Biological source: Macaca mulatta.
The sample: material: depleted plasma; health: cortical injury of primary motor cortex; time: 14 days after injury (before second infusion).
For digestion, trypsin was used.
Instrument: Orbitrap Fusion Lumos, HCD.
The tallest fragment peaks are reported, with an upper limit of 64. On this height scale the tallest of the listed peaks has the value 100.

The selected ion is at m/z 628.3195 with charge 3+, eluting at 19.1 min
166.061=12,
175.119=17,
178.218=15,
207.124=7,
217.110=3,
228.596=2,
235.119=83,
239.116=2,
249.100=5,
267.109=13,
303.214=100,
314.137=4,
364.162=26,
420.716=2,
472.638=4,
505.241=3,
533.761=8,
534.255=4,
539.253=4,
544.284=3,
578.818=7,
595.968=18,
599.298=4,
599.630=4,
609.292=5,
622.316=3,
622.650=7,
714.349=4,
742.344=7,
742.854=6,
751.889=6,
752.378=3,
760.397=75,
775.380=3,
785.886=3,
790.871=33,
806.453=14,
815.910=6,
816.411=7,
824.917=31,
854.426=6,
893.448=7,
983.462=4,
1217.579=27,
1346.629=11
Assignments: 175.119 = y1 | 303.214 = y2 | 806.453 = y7 | 578.818 = y10^2 | 760.397 = y13^2 | 824.917 = y14^2 | 893.448 = y15^2 | 595.968 = y15^3 | 235.119 = b2 | 364.162 = b3 | 539.253 = b9^2 | 790.871 = b14^2 | 751.889 = y13-NH3^2 | 815.910 = y14-H2O^2 | 816.411 = y14-NH3^2 | 217.110 = b2-H2O | 207.124 = a2 | 622.316 = precursor-H2O^3 | 239.116 = int(HE-CO) | 249.100 = int(HE-H2O) | 267.109 = int(HE)
Assignment: PHEPHEHGRPPPPDKR - high, 90%
Modified residues: none
Calculated monoisotopic mass: 1881.9347 Da
Matched intensity: 75%
Backbone bonds with an ion: 7 of 15
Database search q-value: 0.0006
Measured neutral mass: 1881.937 Da
Peptide ends: one end was not made by the enzyme
Stretches of unproven order: P4-E6, H7-R9, P10-D14